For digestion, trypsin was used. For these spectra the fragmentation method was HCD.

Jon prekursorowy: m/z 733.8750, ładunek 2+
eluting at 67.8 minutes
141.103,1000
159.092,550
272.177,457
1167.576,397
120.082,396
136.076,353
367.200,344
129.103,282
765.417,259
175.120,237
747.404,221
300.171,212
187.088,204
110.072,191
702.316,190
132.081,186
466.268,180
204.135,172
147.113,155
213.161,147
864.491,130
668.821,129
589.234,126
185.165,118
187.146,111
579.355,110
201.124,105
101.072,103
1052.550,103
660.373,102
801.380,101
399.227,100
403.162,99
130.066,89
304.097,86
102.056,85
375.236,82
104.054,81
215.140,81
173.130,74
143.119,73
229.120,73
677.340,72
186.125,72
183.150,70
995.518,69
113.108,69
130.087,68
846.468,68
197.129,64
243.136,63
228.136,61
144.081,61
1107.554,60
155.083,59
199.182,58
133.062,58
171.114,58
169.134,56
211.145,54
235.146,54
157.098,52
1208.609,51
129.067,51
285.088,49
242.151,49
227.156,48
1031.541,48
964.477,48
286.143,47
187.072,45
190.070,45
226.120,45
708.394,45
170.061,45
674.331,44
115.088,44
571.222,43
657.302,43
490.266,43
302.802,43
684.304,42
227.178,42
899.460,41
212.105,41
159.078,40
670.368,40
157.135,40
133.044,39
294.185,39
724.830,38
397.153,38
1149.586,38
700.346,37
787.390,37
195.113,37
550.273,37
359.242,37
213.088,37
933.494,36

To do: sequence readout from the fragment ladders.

The 2+ precursor ion, m/z 733.8750, has neutral mass 1465.735 Da.

y series, read from the C-terminus, beginning at water plus a proton (19.018):
y1 147.113: +128.095 = K
y2 204.135: +57.022 = G
y3 367.200: +163.065 = Y
y4 466.268: +99.068 = V
y5 579.355: +113.087 = L/I
y6 708.394: +129.039 = E
y7 765.417: +57.023 = G
y8 864.491: +99.074 = V
y9 995.518: +131.027 = M
y10 1052.550: +57.032 = G
y11 1167.576: +115.026 = perhaps D
Last y ion to MH+: 299.17 = a gap consistent with L/I + W

Partial sequence: [gap 299.17][gap 115.026]GMVGELVYGK. L stands for leucine or isoleucine, which have the same mass.

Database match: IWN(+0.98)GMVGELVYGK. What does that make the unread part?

- IW: calculated 299.163, observed 299.17
- N(+0.98): calculated 115.027, observed 115.026
Its calculated mass is 1465.728 Da, and the precursor gives 1465.735.

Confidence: 0.99
Fragment matches: {"imm(W)": 159.092, "a2": 272.177, "y11": 1167.576, "imm(Y)": 136.076, "y3": 367.200, "y1-H2O": 129.103, "y7": 765.417, "y7-H2O": 747.404, "b2": 300.171, "y4": 466.268, "y2": 204.135, "y1": 147.113, "y8": 864.491, "y12-NH3²⁺": 668.821, "y5": 579.355, "y10": 1052.550, "VGEL internal": 399.227, "N(+0.98)GM internal": 304.097, "imm(E)": 102.056, "imm(M)": 104.054, "y12²⁺": 677.340, "y2-H2O": 186.125, "y9": 995.518, "y1-NH3": 130.087, "y8-H2O": 846.468, "VGE internal": 286.143, "y6": 708.394}